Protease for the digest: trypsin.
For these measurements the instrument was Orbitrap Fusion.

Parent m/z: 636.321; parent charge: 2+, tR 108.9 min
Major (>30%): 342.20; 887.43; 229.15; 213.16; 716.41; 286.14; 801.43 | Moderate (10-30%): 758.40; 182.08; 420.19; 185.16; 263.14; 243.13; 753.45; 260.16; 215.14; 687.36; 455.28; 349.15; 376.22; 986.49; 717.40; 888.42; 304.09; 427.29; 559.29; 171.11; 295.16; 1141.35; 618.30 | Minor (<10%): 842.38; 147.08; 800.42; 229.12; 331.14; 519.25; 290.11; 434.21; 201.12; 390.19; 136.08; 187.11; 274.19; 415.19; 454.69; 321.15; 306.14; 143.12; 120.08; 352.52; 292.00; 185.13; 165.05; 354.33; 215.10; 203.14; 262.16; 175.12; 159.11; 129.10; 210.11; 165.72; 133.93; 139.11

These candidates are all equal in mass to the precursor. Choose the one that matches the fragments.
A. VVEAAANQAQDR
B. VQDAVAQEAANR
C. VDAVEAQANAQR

C, namely VDAVEAQANAQR. Matched fragment ions of the b and y series: 1 for A, 1 for B and 8 for C.

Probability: 99%
Labelled peaks: 175.12 = y1; 559.29 = y5; 687.36 = y6; 758.40 = y7; 887.43 = y8; 986.49 = y9; 215.10 = b2; 286.14 = b3; 187.11 = a2